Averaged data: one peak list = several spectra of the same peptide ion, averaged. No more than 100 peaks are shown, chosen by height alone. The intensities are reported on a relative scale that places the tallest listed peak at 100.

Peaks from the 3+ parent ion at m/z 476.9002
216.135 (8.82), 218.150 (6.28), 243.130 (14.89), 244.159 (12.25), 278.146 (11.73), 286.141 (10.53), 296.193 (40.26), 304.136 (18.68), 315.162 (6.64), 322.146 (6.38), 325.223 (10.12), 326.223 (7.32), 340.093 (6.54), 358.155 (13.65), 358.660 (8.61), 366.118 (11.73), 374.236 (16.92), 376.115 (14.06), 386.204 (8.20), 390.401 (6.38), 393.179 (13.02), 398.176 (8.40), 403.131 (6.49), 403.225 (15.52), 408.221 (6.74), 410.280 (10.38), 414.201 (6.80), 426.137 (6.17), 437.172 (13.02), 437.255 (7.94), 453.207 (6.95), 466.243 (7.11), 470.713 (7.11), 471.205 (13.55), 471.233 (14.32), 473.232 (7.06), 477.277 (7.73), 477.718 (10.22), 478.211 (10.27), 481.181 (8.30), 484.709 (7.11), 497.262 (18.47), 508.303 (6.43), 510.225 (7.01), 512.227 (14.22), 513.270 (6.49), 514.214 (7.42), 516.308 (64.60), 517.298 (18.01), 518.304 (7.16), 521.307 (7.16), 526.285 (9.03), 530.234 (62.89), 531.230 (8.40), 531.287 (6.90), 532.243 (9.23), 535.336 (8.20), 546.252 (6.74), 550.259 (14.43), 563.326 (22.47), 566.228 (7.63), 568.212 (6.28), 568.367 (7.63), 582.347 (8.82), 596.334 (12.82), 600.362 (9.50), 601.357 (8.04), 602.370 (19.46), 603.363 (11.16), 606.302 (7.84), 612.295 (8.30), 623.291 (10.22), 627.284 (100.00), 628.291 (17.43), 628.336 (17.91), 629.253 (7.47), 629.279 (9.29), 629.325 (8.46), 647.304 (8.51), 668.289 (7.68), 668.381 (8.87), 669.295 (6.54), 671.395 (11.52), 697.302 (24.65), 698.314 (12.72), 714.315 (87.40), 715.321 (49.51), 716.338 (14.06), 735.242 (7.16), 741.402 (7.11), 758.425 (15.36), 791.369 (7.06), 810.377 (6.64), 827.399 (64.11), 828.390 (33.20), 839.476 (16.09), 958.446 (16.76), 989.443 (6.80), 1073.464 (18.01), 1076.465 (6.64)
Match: LLEDMLSPHDMK (0.99)
Modified residues: none
Intensity explained: 45%
Backbone bonds with an ion: 8 of 11
Stretches of unproven order: L1-E3, M11-K12
Ion assignments:
  278.146 y2
  304.136 int SPH-H2O
  322.146 int SPH
  358.155 int LED
  376.115 int EDM
  393.179 y3
  414.201 y7++
  437.172 int SPHD
  470.713 y8-H2O++
  471.205 y8-NH3++
  471.233 b4
  481.181 int PHDM
  512.227 y4-H2O
  530.234 y4
  531.230 y4 13C
  627.284 y5
  628.291 y5 13C
  697.302 y6-NH3
  698.314 y6-NH3 13C
  714.315 y6
  715.321 y6 13C
  810.377 y7-NH3
  827.399 y7
  828.390 y7 13C
  958.446 y8
  1073.464 y9

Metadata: The sample was taken from Zea mays. MS/MS fragmentation: CID.